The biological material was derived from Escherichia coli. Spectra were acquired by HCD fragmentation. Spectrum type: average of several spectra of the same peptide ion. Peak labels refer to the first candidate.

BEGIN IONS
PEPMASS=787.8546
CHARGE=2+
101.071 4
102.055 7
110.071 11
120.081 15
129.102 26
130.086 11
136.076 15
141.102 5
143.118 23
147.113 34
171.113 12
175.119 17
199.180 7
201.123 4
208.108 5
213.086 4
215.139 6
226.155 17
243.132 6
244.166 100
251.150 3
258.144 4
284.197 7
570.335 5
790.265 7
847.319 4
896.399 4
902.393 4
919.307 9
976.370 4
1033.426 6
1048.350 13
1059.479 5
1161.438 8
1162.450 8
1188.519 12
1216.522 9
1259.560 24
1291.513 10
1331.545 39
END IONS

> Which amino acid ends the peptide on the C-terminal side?
K (lysine).

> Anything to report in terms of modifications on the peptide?
Yes (a sodium ion in place of a proton on D12).

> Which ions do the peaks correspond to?
147.11: y1 +K, 244.17: y2 +P, 1033.43: y9, 1291.51: y11 +EE, 171.11: b2 +GL, 284.20: b3 +I, 1331.55: b12, 129.10: y1-H2O, 130.09: y1-NH3, 226.16: y2-H2O, 143.12: a2, 215.14: int IE-CO, 243.13: int IE, 102.06: imm. E, 136.08: imm. Y

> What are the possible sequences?
GLIEEMASAYEDPK with a sodium ion in place of a proton (+21.982 Da) (unlocalised)
How sure: 0.99

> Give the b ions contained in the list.
b2, b3 and b12.

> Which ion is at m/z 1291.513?
The ion observed at m/z 1291.513 is y11. It represents the last 11 residues (EEMASAYEDPK), charge 1+.

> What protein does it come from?
Trigger factor (tig, P0A850), residues 369 to 382.

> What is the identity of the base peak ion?
m/z 244.166 = y2; the last 2 residues (PK), charge 1+.